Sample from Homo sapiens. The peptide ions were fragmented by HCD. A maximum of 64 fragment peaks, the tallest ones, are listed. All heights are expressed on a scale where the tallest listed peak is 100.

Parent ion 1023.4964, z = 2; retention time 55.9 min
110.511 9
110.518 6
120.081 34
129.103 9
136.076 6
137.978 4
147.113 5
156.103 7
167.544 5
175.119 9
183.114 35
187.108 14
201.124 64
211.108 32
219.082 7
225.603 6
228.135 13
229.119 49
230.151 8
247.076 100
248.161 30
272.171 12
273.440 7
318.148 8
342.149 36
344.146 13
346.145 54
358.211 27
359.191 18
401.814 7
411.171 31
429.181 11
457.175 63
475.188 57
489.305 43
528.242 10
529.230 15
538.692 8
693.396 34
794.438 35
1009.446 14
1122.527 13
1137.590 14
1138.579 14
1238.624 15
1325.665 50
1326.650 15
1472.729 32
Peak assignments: 147.113 -> y1 +K; 248.161 -> y2 +T; 489.305 -> y4 +LQ; 693.396 -> y6 +GF; 794.438 -> y7 +T; 1137.590 -> y10 +DDL; 1238.624 -> y11 +T; 1325.665 -> y12 +S; 1472.729 -> y13 +F; 229.119 -> b2 +EV; 475.188 -> b4 +MD; 129.103 -> y1-H2O; 230.151 -> y2-H2O; 358.211 -> y3-H2O; 359.191 -> y3-NH3; 211.108 -> b2-H2O; 342.149 -> b3-H2O; 457.175 -> b4-H2O; 201.124 -> a2; 219.082 -> internal-MD-CO; 247.076 -> internal-MD; 344.146 -> internal-DDL; 346.145 -> internal-VMD; 120.081 -> immonium F
Putative peptide: EVMDVFSTDDLTGFLQTK [confident, 99%]
Monoisotopic mass: 2044.9663 Da; Mass error: +5.8 ppm; Explained intensity: 75%; Source protein: rRNA methyltransferase 1, mitochondrial (MRM1, Q6IN84); Order taken from the database: E1-V2, M3-D4, D9-L11, G13-F14, L15-Q16